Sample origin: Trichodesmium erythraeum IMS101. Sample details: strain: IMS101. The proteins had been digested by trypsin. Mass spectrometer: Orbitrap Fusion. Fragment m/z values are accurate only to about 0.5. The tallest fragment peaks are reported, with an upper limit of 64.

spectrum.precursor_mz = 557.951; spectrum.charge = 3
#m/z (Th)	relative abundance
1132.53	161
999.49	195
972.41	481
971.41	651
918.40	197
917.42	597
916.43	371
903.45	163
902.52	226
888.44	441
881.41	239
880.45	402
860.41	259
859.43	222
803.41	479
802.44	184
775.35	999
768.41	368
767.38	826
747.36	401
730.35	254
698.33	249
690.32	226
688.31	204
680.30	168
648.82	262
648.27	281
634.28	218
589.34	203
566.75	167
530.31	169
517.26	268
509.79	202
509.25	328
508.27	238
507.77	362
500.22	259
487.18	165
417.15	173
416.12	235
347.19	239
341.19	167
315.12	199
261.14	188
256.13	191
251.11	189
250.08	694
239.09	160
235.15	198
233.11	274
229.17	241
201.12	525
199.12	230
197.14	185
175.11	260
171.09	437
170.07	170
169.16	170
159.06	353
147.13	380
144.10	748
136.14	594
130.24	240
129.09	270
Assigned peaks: y1-H2O 129.09 | imm. Y 136.14 | y1 147.13 | y2-NH3 229.17 | a2 250.08 | y3 347.19 | y5-NH3 or y9-H2O(2+) 500.22 | y9(2+) 509.25 | y5 517.26 | y10(2+) 566.75 | y11(2+) 648.27 | y6 680.30 | y12(2+) 698.33 | y7 767.38 | y7 13C 768.41 | y8 880.45 | y8 13C 881.41 | y10 1132.53
Hits:
* NYVYDHLSYGLTVK: 0.99
Molecular formula: C78H114N18O23; Matched intensity: 31%; Bond coverage: 10 of 13; Protein match: Transglutaminase-like (Tery_1534, Q115K9); Residues: 407-420; Measured neutral mass: 1670.831 Da; Order taken from the database: N1-Y2, G10-L11, T12-V13